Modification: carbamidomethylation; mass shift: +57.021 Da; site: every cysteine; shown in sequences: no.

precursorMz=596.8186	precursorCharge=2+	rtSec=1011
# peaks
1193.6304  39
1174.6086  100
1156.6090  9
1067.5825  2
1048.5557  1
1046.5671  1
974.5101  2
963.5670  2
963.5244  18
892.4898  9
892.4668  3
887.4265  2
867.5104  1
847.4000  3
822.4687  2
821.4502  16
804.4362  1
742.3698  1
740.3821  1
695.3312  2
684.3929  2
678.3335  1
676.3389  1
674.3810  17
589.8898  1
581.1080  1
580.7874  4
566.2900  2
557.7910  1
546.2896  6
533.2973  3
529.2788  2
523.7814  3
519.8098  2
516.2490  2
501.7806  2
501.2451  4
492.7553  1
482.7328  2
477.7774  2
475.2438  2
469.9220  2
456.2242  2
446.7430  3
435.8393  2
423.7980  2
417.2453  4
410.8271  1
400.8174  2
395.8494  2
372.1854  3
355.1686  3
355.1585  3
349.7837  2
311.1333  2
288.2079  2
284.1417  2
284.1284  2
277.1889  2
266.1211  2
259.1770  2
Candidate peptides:
- QTAAFKEELR	99%
Elemental formula: C52H85N15O17; Precursor error: -1.8 ppm; Matched intensity: 29%; Bonds covered: 7 of 9; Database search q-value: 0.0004; From protein: Chromosomal replication initiator protein DnaA (dnaA, B8GWW5); Residues: 235-244; Organism: Caulobacter vibrioides
Interpreted peaks: y(2) 288.2079, y(3) 417.2453, y(4) 546.2896, y(5) 674.3810, y(6) 821.4502, y(7) 892.4898, y(7) 2+ 446.7430, y(8) 963.5244, b(4) 372.1854, y(6)-NH3 804.4362, y(9)-H2O 1046.5671, y(9)-H2O 2+ 523.7814, b(3)-NH3 284.1284, b(4)-NH3 355.1585, b(5)-H2O 501.2451, b(8)-H2O 887.4265

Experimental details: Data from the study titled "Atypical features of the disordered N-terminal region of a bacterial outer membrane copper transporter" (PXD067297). Organism of origin: Caulobacter vibrioides NA1000. Sample details: strain: NA1000; medium: PYE. Cleaved with trypsin. Spectra were acquired on timsTOF Pro.